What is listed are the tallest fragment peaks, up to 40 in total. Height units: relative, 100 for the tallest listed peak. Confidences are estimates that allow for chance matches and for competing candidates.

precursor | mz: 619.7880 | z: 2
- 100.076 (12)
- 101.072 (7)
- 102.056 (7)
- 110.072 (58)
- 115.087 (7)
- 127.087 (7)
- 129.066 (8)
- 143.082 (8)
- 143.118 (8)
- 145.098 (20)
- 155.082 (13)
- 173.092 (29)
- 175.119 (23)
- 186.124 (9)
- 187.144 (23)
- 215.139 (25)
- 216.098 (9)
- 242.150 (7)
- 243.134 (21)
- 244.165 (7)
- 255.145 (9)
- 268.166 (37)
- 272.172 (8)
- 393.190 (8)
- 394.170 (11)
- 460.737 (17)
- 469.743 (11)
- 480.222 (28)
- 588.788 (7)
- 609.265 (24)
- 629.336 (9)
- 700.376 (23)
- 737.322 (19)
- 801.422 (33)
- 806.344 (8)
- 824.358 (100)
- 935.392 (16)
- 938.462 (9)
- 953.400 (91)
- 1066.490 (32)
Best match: ATIESQESSMR 0.99
Calculated monoisotopic mass: 1237.5609 Da; Backbone bonds with an ion: 8 of 10; Precursor neutral mass: 1237.561 Da
Matched peaks: y7 824.36, y8 953.40, b3-H2O 268.17, y9 1066.49, b2 173.09, y4 480.22, internal-TI 215.14, y5 609.27, y1 175.12, internal-TI-CO 187.14, internal-IE 243.13, a2 145.10, y6 737.32, y8-H2O 935.39, b2-H2O 155.08, internal-SQ 216.10, y3 393.19, y7-H2O 806.34, E immonium 102.06, Q immonium 101.07

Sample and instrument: Derived from Drosophila melanogaster. Proteins were digested with trypsin. Instrument and fragmentation method: Q Exactive, HCD.